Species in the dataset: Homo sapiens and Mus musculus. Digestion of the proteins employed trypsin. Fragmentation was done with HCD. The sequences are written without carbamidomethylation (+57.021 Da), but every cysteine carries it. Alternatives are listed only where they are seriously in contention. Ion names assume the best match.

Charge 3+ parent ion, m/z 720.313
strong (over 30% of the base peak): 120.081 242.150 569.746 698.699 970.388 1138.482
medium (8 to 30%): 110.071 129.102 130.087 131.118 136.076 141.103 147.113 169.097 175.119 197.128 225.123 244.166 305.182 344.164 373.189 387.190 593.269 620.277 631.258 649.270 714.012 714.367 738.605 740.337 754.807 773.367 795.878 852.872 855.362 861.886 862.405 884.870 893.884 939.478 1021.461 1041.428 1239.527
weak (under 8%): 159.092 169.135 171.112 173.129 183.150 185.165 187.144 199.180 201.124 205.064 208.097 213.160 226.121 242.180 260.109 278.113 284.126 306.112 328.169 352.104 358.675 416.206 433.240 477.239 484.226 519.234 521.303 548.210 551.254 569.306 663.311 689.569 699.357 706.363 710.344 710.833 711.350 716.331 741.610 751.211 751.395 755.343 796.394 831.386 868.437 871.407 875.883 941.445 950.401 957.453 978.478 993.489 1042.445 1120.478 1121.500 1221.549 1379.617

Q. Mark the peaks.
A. 147.113 -> y1; 305.182 -> y3; 433.240 -> y4; 593.269 -> y5; 740.337 -> y6; 855.362 -> y7; 970.388 -> y8; 1041.428 -> y9; 1138.482 -> y10; 569.746 -> y10^2; 1239.527 -> y11; 893.884 -> y16^2; 242.150 -> b2; 373.189 -> b3; 569.306 -> b5; 773.367 -> b7; 1021.461 -> b9; 129.102 -> y1-H2O; 130.087 -> y1-NH3; 1120.478 -> y10-H2O; 884.870 -> y16-H2O^2; 950.401 -> y17-H2O^2; 225.123 -> b2-NH3; 957.453 -> b9-CH4SO; 141.103 -> int(PA-CO); 169.097 -> int(PA); 169.135 -> int(PV-CO); 197.128 -> int(PV); 205.064 -> int(M[Oxidation]G); 306.112 -> int(GM[Oxidation]T); 328.169 -> int(MPV); 344.164 -> int(PVM[Oxidation]); 649.270 -> int(PVM[Oxidation]GM[Oxidation]T); 120.081 -> imm(F)

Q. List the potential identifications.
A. LQMPVM[Oxidation]GM[Oxidation]TPADDFCQGTK, almost certain

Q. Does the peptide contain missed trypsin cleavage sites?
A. No, none.

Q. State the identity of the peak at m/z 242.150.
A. mz=242.150; ion=b2; description=the first 2 residues (LQ), charge 1+

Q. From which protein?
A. Dihydropyrimidinase-related protein 4 (Dpysl4, O35098, Mus musculus), residues 76 to 94.

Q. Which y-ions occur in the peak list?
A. y1, y3, y4, y5, y6, y7, y8, y9, y10, y11 and y16.